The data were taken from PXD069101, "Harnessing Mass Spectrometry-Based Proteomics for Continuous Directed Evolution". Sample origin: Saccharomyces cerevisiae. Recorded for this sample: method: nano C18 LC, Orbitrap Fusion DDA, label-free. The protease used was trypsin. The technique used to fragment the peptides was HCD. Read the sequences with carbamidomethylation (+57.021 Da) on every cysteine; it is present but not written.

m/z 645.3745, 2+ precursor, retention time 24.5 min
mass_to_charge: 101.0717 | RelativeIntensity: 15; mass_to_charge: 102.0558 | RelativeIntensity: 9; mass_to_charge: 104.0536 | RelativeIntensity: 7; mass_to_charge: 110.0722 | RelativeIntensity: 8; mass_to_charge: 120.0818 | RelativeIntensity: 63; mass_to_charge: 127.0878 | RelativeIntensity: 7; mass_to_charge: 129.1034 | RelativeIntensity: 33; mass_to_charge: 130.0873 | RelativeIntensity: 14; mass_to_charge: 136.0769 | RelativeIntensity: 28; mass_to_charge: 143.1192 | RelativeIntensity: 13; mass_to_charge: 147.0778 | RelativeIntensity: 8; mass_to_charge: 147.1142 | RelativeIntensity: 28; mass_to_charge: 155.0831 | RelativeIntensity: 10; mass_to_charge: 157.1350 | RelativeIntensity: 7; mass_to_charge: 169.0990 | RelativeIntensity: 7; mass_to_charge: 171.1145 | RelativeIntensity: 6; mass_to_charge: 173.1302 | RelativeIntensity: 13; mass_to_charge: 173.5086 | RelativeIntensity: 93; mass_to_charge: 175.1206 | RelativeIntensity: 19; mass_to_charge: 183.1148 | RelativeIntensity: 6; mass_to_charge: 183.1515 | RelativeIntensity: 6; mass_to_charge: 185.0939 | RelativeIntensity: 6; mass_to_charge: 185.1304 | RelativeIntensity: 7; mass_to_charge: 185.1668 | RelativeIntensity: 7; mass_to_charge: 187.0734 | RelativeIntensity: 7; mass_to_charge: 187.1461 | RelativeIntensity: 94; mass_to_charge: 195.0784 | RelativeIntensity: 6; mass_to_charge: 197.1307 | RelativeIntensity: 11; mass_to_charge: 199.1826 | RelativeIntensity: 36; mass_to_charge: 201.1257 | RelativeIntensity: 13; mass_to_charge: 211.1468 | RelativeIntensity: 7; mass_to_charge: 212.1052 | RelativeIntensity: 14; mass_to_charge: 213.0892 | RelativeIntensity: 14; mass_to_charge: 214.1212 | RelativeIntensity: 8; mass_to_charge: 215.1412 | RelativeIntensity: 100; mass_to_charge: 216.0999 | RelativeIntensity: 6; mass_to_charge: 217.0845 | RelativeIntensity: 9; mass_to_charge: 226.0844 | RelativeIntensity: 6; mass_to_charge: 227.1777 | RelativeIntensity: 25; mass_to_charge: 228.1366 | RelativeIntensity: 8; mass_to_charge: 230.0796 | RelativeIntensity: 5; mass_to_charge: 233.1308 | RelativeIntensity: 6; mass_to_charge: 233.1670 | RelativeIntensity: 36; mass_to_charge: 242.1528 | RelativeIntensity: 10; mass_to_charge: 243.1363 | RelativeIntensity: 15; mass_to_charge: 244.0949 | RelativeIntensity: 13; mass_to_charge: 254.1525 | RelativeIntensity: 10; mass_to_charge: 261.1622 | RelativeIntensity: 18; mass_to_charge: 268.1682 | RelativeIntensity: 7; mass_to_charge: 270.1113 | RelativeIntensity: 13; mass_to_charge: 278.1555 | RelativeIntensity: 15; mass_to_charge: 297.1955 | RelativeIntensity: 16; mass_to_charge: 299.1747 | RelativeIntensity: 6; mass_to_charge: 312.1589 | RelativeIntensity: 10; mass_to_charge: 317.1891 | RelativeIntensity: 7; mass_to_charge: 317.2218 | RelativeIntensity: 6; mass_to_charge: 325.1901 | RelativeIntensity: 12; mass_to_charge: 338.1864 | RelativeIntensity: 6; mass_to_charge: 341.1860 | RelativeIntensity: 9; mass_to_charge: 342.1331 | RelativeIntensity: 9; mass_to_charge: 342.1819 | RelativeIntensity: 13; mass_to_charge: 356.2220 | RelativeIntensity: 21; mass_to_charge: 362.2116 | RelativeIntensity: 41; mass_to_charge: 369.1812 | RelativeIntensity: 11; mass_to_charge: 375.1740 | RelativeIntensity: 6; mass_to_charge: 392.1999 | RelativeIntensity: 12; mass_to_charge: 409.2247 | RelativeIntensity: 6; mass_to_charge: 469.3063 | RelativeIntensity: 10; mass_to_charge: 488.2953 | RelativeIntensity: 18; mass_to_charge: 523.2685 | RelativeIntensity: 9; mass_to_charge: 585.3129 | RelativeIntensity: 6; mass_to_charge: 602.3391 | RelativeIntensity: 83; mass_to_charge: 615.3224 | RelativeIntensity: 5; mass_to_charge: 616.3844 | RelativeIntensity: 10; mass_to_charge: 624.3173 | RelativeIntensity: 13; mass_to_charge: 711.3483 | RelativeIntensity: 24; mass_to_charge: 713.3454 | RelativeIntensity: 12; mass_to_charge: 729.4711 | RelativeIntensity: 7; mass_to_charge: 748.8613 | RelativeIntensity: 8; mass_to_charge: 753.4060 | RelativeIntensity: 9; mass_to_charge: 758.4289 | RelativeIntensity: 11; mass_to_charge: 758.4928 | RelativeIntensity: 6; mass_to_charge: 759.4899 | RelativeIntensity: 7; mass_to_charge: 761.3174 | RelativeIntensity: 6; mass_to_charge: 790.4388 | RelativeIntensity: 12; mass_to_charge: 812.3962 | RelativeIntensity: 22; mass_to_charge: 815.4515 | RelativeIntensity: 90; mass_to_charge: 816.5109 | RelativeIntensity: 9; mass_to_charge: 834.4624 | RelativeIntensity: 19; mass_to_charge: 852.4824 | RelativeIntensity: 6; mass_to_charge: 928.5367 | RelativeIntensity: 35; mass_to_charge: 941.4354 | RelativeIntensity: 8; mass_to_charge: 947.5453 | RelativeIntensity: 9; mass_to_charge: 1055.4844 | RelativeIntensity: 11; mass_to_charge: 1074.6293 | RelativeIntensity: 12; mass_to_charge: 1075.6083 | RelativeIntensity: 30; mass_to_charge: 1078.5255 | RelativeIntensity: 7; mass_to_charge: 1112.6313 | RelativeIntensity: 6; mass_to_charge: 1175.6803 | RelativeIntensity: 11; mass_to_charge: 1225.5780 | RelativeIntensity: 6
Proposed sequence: TLFIGGVPLNMK, probability 99%
Mods: none
Elemental formula: C60H100N14O15S
Calculated mass: 1288.7213 Da
Explained intensity: 43%
Backbone bonds with an ion: 8 of 11
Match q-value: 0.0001
From protein: Protein NRD1 (NRD1, P53617)
Organism: Saccharomyces cerevisiae
Neutral mass: 1288.734 Da
Residues whose order the peaks leave open: T1-L2, G6-V7, P8-L9
Annotated peaks: 104.0536 [immonium M] | 120.0818 [immonium F] | 129.1034 [y1-H2O] | 130.0873 [y1-NH3] | 147.1142 [y1] | 187.1461 [a2] | 197.1307 [b2-H2O] | 214.1212 [int(GGV)] | 215.1412 [b2] | 228.1366 [int(IGG)] | 254.1525 [int(GVP)] | 278.1555 [y2] | 325.1901 [int(PLN)] | 362.2116 [b3] | 375.1740 [y3-NH3] | 392.1999 [y3] | 585.3129 [y5-NH3] | 602.3391 [y5] | 758.4289 [y7] | 815.4515 [y8] | 928.5367 [y9] | 1075.6083 [y10]